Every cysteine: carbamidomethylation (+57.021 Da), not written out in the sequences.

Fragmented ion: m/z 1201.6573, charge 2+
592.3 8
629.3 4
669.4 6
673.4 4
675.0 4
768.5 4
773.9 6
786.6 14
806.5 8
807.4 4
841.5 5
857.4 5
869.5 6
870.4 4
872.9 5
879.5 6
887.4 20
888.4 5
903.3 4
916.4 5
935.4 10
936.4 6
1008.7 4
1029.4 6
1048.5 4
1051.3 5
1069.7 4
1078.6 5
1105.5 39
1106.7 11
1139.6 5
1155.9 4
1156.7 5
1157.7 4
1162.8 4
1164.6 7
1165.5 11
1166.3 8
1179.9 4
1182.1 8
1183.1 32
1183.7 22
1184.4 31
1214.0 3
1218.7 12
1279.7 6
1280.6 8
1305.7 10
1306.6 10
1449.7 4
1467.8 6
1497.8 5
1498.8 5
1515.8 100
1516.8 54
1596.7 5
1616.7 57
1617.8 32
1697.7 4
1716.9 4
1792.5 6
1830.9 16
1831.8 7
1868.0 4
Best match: DMVLLDVTPLSLGIETLGGVMTK (90%)
Molecular formula: C106H184N24O34S2
Calculated monoisotopic mass: 2401.2848 Da
Intensity explained: 71%
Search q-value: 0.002
Organism: Borreliella burgdorferi
Observed mass: 2401.300 Da
Residues whose order the peaks leave open: D1-M2, V3-L5, D6-V7, P9-L10, T16-L17, G19-K23
Explained peaks: 592.3 is y6; 669.4 is b6-H2O; 768.5 is b7-H2O; 786.6 is b7; 806.5 is y8; 807.4 is y8 isotope; 869.5 is b8-H2O; 870.4 is b8-H2O isotope; 887.4 is b8; 888.4 is b8 isotope; 935.4 is y9; 936.4 is y9 isotope; 1048.5 is y10; 1078.6 is y21^2; 1105.5 is y11; 1106.7 is y11 isotope; 1184.4 is b11; 1218.7 is y12; 1279.7 is b12-H2O; 1305.7 is y13; 1306.6 is y13 isotope; 1449.7 is b14-H2O; 1467.8 is b14; 1497.8 is y15-H2O; 1515.8 is y15; 1516.8 is y15 isotope; 1596.7 is b15; 1616.7 is y16; 1617.8 is y16 isotope; 1830.9 is y18; 1831.8 is y18 isotope; 1868.0 is b18

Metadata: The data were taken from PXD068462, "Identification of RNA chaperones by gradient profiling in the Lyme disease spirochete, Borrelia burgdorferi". Species of origin: Borreliella burgdorferi. Recorded for this sample: run type: fraction series; strain: B31-5A4; material: cell lysate; medium: BSK-II medium; extract: glycerol gradient 10-40% fraction; fraction: fraction 4. Proteins were digested with trypsin. Instrument used: LTQ Orbitrap Velos. Fragmentation used: CID. Fragments were measured at unit resolution, so match them within 0.5 m/z.